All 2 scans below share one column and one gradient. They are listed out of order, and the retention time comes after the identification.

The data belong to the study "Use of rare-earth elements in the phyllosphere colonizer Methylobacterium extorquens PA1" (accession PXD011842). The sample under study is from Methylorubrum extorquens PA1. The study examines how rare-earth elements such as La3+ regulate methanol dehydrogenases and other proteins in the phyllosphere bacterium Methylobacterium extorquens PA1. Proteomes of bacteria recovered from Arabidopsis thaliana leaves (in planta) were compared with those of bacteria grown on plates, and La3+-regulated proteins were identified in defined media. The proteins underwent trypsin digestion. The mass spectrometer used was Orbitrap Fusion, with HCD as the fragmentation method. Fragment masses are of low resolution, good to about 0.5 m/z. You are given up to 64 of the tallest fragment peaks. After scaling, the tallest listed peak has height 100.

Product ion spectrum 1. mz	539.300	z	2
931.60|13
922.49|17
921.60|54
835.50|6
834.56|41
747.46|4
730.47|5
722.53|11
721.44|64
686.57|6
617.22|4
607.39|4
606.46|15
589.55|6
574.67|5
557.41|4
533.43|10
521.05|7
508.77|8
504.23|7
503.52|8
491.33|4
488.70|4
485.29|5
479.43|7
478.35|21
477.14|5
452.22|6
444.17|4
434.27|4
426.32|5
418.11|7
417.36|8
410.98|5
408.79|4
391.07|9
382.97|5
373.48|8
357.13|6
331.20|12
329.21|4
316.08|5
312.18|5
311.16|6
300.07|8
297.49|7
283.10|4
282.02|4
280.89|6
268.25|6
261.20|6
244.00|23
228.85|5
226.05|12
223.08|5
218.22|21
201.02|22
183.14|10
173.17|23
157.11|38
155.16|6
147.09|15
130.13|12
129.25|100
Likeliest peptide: [+43.0058]-LSLDQFLAK
P(correct): 85%
Interpreted peaks: 129.25 a1 or y1-H2O | 147.09 y1 | 157.11 b1 | 218.22 y2 | 226.05 b2-H2O | 329.21 a3 | 331.20 y3 | 478.35 y4 | 479.43 y4 13C | 606.46 y5 | 607.39 y5 13C | 721.44 y6 | 722.53 y6 13C | 730.47 b6-NH3 | 747.46 b6 | 834.56 y7 | 835.50 y7 13C | 921.60 y8 | 922.49 y8 13C | 931.60 b8
Eluted at 100.3 min

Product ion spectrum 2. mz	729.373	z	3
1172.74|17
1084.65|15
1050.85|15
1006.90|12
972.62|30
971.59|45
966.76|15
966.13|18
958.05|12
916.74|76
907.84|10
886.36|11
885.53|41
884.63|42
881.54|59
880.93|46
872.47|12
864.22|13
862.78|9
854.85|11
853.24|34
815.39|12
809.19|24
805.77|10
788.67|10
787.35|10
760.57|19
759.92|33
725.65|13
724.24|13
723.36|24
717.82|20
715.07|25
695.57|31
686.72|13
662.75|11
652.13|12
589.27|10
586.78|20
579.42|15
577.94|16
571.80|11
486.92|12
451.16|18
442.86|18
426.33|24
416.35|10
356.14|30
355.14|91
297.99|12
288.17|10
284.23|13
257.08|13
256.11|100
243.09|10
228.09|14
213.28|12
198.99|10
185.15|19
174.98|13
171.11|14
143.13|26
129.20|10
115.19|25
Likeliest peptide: [+43.0058]-VIVAGGQESMSLSPHAQYLR
P(correct): 90%
Interpreted peaks: 115.19 a1 | 143.13 b1 | 174.98 y1 | 256.11 b2 | 288.17 y2 | 355.14 b3 | 356.14 b3 13C | 426.33 b4 | 442.86 y7^2 or b9^2 | 451.16 y3 | 579.42 y4 | 586.78 y10^2 | 652.13 y11^2 or b13^2 | 695.57 y12^2 | 759.92 y13^2 | 787.35 y6 | 880.93 y16^2 | 884.63 y7 or b9 | 916.74 y17^2 | 966.13 y18^2 | 971.59 y8 | 972.62 y8 13C | 1006.90 b19^2 | 1084.65 y9
Eluted at 74.4 min